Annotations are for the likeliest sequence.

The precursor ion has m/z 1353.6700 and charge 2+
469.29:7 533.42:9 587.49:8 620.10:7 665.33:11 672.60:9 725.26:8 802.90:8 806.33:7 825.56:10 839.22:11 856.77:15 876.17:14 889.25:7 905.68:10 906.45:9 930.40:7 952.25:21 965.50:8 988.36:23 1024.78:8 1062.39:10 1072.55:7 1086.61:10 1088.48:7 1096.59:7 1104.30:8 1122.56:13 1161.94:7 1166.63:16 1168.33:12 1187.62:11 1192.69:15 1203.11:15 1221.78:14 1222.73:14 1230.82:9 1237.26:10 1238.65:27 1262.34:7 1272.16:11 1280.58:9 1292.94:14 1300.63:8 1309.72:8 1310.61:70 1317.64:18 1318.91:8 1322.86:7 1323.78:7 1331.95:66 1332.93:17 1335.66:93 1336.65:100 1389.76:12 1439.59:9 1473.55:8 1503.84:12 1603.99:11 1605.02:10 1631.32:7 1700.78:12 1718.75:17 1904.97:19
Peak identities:
y9: 1086.61
y10 +T: 1187.62
y12 +TT: 1389.76
y13 +N: 1503.84
y14 2+ +T: 802.90
y16 +WN: 1904.97
b8: 988.36
b11 +NTN: 1317.64
y7-NH3: 825.56
y15-H2O: 1700.78
b4-H2O: 469.29
b11-NH3: 1300.63
b15-NH3 or y15: 1718.75
Interpretation: DEIETLTWNTNTTTDEQLLELVK, 90%
Formula: C117H188N28O45
Mass error: -1.1 ppm
Intensity explained: 17%
Backbone bonds with an ion: 7 of 22
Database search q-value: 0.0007
Source protein: Enoyl-[acyl-carrier-protein] reductase, mitochondrial (ETR1, P38071)
Protein positions: 342-364
Species: Saccharomyces cerevisiae
Residues whose order the peaks leave open: D1-T7, D15-K23

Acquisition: The sample originates from Saccharomyces cerevisiae. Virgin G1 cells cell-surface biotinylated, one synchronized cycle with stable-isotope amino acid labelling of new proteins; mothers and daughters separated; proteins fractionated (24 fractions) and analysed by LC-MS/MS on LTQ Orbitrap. Sample conditions: run type: fraction series; material: daughter cells; time: one synchronized cell cycle from virgin G1 cells; fraction: 1. Protease for the digest: trypsin. MS/MS acquired on LTQ Orbitrap. Fragments were measured at unit resolution, so match them within 0.5 m/z.